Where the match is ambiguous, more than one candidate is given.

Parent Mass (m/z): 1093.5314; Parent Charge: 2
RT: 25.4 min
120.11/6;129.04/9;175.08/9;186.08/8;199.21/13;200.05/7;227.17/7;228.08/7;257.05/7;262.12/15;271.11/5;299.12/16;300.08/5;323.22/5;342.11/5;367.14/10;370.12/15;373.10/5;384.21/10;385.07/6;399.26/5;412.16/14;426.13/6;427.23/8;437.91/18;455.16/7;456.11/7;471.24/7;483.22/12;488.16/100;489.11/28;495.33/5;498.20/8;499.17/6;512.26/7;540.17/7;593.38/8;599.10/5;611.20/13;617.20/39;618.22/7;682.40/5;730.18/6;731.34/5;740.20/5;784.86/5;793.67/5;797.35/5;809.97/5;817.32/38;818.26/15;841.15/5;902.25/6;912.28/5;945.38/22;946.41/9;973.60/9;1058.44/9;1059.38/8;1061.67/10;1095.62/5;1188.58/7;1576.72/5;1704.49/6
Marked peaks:
y1 +R 175.08
y2 +S 262.12
y4 +PE 488.16
y5 +E 617.20
y6 +L 730.18
y7 +S 817.32
y8 +Q 945.38
y9 +L 1058.44
b2 +LL 227.17
b5 +GGA 412.16
b6 +A 483.22
b7 +G 540.17
b8 +A 611.20
b9 +A 682.40
b10 +D 797.35
b11 +D 912.28
y3-H2O 373.10
y4-NH3 471.24
y5-H2O 599.10
b4-H2O 323.22
b8-H2O 593.38
a2 199.21
a5 384.21
a6 455.16
a7 512.26
y4 M+1 489.11
y5 M+1 618.22
y7 M+1 818.26
y8 M+1 946.41
Top hit: LLGGAAGAADDSELQSLEPESR - 0.99
Modifications: none | Formula: C90H148N26O37 | Theoretical neutral mass: 2185.0499 Da | Neutral mass: 2185.048 Da | Stretches of unproven order: G3-A5, S12-E13, P19-E20

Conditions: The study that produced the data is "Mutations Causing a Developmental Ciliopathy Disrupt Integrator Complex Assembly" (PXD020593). Organisms in this study: Drosophila melanogaster and Homo sapiens. Peptides were produced with trypsin as the protease. The instrument was Orbitrap Fusion. Low-resolution MS/MS; allow 0.5 m/z on fragment masses.